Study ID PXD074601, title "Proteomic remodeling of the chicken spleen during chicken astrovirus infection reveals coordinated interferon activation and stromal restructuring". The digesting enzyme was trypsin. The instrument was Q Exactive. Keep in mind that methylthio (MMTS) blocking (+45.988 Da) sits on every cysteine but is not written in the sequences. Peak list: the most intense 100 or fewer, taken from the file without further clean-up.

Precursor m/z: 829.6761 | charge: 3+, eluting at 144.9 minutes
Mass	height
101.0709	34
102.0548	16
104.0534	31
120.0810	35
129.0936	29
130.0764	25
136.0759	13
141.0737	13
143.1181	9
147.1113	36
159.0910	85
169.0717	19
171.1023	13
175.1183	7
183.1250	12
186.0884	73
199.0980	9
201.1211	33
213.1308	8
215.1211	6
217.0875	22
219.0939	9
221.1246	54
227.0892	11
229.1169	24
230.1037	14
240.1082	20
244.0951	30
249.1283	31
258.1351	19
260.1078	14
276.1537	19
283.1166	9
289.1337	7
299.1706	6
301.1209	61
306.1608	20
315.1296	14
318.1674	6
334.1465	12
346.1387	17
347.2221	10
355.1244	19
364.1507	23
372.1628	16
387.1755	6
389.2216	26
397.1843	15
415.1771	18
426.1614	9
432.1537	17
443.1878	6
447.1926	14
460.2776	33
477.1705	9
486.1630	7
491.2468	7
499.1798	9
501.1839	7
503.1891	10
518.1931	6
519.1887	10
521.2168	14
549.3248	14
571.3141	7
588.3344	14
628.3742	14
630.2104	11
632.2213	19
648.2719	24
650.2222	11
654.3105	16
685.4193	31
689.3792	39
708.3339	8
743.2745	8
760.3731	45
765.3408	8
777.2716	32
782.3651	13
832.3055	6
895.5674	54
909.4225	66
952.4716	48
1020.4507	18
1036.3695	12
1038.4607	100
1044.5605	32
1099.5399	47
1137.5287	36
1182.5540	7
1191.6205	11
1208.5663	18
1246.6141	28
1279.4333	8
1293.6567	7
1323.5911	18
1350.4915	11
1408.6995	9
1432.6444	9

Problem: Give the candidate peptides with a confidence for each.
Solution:
#1 NADMSEEMQQDAVECATQALEK (0.99)

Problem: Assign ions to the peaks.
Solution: y9 1038.4607 | b2 186.0884 | y8 909.4225 | y6 689.3792 | y10 1137.5287 | y1 147.1113 | immonium Q 101.0709 | y4 460.2776 | b7 777.2716 | immonium M 104.0534 | y2 276.1537 | y12 1323.5911 | y9-H2O 1020.4507 | y11 1208.5663 | b4 432.1537 | immonium E 102.0548 | y5 588.3344 | int QDA 315.1296 | b9 1036.3695 | b12 1350.4915 | b6-H2O 630.2104 | b5 519.1887 | int MQQD 503.1891 | y5-NH3 571.3141 | int QQDA 443.1878 | int EEMQ 518.1931

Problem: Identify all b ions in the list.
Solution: b2, b4, b5, b7, b9 and b12.

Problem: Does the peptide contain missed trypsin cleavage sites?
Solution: None were missed.

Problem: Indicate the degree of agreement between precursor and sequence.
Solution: The mass error is -0.2 ppm, as the calculated m/z is 829.6763.

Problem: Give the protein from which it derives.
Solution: Dynein light chain (RCJMB04_3n18, Q5F412), residues 10 to 31; it is shared, with other genes numbering 1.